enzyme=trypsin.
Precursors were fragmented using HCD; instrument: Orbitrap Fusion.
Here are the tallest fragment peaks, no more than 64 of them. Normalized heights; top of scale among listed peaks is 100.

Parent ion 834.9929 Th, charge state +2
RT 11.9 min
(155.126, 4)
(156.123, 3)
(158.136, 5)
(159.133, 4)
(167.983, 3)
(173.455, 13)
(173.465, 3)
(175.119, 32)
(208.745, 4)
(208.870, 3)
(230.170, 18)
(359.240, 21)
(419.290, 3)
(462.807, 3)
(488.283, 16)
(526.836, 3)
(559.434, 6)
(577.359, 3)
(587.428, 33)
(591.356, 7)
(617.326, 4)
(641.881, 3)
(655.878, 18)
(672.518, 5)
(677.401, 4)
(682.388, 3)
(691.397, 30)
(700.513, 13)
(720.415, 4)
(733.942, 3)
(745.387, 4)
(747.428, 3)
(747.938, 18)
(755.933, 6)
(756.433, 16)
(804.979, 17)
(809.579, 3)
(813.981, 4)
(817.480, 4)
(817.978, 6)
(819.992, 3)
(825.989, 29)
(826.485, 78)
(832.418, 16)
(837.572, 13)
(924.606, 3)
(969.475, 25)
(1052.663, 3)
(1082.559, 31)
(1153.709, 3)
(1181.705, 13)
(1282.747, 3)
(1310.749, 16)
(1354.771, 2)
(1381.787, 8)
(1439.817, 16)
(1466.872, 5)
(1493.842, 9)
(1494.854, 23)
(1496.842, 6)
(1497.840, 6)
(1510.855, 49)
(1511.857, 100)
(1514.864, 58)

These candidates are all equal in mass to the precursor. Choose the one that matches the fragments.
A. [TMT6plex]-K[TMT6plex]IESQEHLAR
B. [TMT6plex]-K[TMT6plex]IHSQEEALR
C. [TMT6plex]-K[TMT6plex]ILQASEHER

[TMT6plex]-K[TMT6plex]IHSQEEALR, labeled B.

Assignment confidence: 99%
Peak assignments:
175.12 → y1
230.17 → cleaved tag
359.24 → y3
488.28 → y4
526.84 → b5++
559.43 → a1
587.43 → b1
591.36 → b6++
617.33 → y5
655.88 → b7++
672.52 → a2
682.39 → b8-H2O++
691.40 → b8++
700.51 → b2
745.39 → y6
747.94 → b9++
809.58 → a3
825.99 → precursor-H2O++
826.49 → precursor-NH3++
832.42 → y7
837.57 → b3
924.61 → b4
969.48 → y8
1052.66 → b5
1082.56 → y9
1153.71 → a6
1181.71 → b6
1282.75 → a7
1310.75 → b7
1381.79 → b8